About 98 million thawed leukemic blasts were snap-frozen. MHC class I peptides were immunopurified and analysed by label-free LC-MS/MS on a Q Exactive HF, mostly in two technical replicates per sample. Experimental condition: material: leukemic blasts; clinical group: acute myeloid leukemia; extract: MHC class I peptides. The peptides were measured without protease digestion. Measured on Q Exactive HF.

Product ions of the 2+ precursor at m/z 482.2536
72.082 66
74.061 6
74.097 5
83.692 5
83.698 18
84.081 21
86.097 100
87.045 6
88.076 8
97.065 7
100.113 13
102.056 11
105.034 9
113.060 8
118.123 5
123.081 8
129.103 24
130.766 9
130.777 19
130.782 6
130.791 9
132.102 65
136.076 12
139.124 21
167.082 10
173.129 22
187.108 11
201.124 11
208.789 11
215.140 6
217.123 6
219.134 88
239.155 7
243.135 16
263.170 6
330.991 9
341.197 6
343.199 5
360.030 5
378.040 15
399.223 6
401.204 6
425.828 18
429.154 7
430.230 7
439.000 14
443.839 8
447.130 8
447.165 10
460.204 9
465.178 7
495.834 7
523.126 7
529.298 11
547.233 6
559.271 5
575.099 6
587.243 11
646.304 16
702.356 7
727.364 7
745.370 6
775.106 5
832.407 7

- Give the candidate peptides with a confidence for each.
  * SEKDSVVSL 85%
* SLQETSVSI 5%
* ATKEESVSL 5%
More than one peptide fits the precursor and some of the fragments.

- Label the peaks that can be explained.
  132.102 -> y_1 | 219.134 -> y_2 | 460.204 -> b_4 | 547.233 -> b_5 | 646.304 -> b_6 | 745.370 -> b_7 | 832.407 -> b_8 | 201.124 -> y_2-H2O | 727.364 -> b_7-H2O | 187.108 -> int SV | 401.204 -> int DSVV | 430.230 -> int KDSV | 72.082 -> imm V | 84.081 -> imm K-NH3 | 86.097 -> imm L/I | 102.056 -> imm E

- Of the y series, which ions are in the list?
  y1 and y2.

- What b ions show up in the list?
  b4, b5, b6, b7 and b8.

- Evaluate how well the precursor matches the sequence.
  The calculated m/z is 482.2533, so the error is +0.6 ppm.